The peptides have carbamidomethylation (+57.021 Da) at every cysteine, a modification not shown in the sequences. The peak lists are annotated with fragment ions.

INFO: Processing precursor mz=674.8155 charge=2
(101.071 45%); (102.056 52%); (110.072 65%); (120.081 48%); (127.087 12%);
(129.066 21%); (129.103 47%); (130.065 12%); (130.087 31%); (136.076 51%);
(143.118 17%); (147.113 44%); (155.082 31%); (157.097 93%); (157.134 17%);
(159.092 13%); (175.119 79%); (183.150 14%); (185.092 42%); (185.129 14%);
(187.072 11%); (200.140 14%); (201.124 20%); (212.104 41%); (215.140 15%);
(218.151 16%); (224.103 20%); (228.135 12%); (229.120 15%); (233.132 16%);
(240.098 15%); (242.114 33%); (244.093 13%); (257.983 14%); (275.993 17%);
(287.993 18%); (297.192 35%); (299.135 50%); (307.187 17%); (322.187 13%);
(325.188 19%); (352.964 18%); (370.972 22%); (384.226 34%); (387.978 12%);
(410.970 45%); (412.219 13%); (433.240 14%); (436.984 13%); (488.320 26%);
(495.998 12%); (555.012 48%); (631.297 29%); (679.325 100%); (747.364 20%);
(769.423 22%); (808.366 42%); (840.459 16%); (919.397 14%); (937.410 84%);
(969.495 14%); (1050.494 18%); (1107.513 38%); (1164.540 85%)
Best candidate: no reliable match

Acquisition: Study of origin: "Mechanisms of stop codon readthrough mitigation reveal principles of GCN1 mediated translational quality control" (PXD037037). The study's record names Caenorhabditis elegans and Homo sapiens. The digestion used trypsin. The measurements used Q Exactive HF as the mass spectrometer and HCD for fragmentation.